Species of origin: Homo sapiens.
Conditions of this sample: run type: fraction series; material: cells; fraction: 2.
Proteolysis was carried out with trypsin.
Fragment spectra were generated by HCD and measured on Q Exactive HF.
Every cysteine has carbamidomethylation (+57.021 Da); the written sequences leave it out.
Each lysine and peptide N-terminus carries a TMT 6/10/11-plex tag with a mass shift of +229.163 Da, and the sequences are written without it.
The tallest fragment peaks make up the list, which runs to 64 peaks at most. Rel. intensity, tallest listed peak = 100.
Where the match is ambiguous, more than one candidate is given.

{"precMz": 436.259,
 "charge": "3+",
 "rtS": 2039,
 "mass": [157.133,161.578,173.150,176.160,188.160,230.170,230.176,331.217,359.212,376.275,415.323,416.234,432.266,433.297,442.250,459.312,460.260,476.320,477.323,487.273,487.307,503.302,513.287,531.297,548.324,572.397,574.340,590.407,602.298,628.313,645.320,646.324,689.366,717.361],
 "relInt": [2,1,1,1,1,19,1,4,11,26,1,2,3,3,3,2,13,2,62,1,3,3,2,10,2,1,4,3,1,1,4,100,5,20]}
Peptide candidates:
1) ETADAITK, probability 99%
Molecular formula: C51[13C]8H101N11[15N]2O19 | Calculated mass: 1305.7546 Da | Explained intensity: 90% | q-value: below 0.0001 | From protein: Receptor expression-enhancing protein 5 (REEP5, Q00765) | Protein positions: 165-172
Annotated peaks: 376.275: y1 +K, 477.323: y2 +T, 590.407: y3 +I, 359.212: b1 +E, 460.260: b2 +T, 531.297: b3 +A, 646.324: b4 +D, 717.361: b5 +A, 459.312: y2-H2O, 572.397: y3-H2O, 442.250: b2-H2O, 513.287: b3-H2O, 628.313: b4-H2O, 331.217: a1, 432.266: a2, 503.302: a3, 689.366: a5, 230.170: intact tag